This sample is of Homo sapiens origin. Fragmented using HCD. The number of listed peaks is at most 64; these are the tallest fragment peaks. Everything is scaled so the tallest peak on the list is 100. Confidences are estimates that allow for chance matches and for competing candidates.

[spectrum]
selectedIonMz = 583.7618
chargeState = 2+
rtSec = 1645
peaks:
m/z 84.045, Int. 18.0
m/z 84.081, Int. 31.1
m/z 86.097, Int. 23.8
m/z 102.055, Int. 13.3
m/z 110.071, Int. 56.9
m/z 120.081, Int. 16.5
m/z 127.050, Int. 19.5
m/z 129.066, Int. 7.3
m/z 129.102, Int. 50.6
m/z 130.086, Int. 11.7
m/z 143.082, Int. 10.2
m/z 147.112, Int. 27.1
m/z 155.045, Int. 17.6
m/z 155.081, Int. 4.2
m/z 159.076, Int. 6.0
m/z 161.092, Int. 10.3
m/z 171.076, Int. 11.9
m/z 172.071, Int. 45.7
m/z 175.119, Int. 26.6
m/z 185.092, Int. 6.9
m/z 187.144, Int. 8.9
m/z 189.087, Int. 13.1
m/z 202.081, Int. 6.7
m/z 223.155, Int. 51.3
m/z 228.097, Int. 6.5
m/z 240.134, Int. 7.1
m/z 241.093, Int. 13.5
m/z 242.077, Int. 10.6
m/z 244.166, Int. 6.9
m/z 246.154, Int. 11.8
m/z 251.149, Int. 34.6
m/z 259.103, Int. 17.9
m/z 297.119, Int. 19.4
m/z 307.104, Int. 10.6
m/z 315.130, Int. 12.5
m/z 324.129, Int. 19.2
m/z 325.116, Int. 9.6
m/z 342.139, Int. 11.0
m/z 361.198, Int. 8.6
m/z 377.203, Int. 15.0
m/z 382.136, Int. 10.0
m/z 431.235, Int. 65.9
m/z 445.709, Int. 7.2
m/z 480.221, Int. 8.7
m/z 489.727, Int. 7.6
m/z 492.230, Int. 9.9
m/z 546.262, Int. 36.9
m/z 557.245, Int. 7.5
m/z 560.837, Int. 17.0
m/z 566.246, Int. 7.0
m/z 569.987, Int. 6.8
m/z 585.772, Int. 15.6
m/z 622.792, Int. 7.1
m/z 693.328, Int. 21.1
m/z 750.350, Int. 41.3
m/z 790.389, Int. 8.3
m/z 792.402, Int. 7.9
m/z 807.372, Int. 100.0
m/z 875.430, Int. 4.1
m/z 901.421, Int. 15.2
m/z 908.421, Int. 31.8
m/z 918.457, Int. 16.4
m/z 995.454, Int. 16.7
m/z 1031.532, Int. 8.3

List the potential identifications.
{"GNSTGGFDGQAR": "99%"}

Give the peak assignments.
84.045 -> Q-NH3 immonium; 120.081 -> F immonium; 155.045 -> b2-NH3; 159.076 -> internal TG; 161.092 -> internal ST-CO; 171.076 -> internal ST-H2O; 172.071 -> b2; 175.119 -> y1; 189.087 -> internal ST; 202.081 -> internal NS; 241.093 -> b3-H2O; 242.077 -> b3-NH3; 246.154 -> y2; 259.103 -> b3; 342.139 -> b4-H2O; 431.235 -> y4; 445.709 -> y9-H2O^2; 546.262 -> y5; 693.328 -> y6; 750.350 -> y7; 807.372 -> y8; 908.421 -> y9; 995.454 -> y10

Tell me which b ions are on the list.
b2 and b3.

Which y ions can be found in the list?
y1, y2, y4, y5, y6, y7, y8, y9 and y10.